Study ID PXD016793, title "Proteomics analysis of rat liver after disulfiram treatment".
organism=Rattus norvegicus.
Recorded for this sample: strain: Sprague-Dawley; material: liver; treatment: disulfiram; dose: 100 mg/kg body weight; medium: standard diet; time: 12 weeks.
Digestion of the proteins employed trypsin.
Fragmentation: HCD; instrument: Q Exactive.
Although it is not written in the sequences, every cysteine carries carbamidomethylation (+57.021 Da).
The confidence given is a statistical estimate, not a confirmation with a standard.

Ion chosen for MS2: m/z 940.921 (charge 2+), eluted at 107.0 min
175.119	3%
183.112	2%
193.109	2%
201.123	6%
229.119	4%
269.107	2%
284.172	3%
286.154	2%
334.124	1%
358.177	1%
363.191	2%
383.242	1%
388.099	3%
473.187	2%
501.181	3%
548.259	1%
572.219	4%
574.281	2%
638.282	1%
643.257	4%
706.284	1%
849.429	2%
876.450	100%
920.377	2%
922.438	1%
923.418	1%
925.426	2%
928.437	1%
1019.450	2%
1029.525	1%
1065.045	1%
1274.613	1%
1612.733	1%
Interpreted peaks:
- b2, 269.107
- y13, 1612.733
Best match: HMSEFMQCNLDELVK
Confidence: 60%
Runners-up: something unlisted, probability 40%
Precursor neutral mass: 1879.827 Da